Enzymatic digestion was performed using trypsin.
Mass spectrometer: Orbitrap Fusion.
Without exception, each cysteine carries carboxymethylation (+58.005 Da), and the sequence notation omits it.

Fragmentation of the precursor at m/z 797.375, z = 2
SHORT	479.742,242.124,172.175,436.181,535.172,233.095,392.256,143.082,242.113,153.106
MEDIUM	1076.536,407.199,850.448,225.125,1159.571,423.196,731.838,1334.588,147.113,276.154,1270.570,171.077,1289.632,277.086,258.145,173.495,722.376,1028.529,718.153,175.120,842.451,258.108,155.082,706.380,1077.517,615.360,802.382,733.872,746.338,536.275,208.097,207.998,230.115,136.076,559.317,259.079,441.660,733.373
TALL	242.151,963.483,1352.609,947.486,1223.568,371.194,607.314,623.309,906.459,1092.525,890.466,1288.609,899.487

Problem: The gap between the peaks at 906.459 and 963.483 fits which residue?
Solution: The observed gap, 57.024, agrees with the residue mass of glycine (G), 57.021.

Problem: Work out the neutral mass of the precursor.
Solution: It is 1592.735 Da, since (m/z − 1.00728) × 2 gives that value.

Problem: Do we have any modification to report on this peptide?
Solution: Yes, report oxidation on M12.

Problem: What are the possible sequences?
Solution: LQEMEGPSVSIM(+15.99)EK
Probability correct: 95%

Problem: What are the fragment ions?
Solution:
mz,ion
242.151,b2
963.483,y9
1352.609,y12
1223.568,y11
371.194,b3
623.309,y5
906.459,y8
1092.525,y10
1288.609,y12-CH4SO
899.487,y9-CH4SO
225.125,b2-NH3
1159.571,y11-CH4SO
423.196,y3
731.838,y13-H2O²⁺
1334.588,y12-H2O
147.113,y1
276.154,y2
277.086,M(+15.99)E internal
258.145,y2-H2O
722.376,y6
1028.529,y10-CH4SO
258.108,QE internal
155.082,GP internal
536.275,y4
230.115,QE-CO internal
242.113,GPS internal

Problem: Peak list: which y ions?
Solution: y1, y2, y3, y4, y5, y6, y8, y9, y10, y11 and y12.

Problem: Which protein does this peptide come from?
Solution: Collagen alpha-1(XIV) chain (A0A480LFD9), residues 1010 to 1023 (other genes whose proteins hold it: 29).